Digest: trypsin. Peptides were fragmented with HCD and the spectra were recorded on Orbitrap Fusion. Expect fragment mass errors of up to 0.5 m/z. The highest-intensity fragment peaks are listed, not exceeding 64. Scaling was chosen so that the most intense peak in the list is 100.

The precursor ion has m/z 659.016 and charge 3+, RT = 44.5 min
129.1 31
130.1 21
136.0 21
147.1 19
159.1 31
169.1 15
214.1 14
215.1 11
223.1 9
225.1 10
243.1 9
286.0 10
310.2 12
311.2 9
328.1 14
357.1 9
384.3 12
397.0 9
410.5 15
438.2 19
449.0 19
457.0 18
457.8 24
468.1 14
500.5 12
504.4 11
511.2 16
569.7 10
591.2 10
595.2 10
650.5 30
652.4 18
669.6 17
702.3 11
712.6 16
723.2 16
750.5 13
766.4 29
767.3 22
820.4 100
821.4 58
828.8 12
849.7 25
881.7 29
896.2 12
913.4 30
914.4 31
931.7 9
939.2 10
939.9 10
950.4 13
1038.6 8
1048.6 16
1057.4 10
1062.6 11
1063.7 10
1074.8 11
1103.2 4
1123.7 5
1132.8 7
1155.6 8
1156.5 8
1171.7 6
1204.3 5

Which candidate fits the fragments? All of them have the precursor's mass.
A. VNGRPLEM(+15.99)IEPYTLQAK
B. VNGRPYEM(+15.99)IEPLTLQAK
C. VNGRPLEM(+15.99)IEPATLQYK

Choose C, VNGRPLEM(+15.99)IEPATLQYK. Per candidate, the matched b and y ions number 12 for A, 3 for B and 16 for C.

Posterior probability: 99%
Peak assignments: y1 +K = 147.1, y2 +Y = 310.2, y3 +Q = 438.2, y5 +TL = 652.4, y7 +PA = 820.4, y9 +IE = 1062.6, y15^2 = 881.7, b2 +VN = 214.1, b7 = 766.4, b8 +M(+15.99) = 913.4, b10 +IE = 1155.6, y1-H2O = 129.1, a3 = 243.1, Y immonium = 136.0, y7+i = 821.4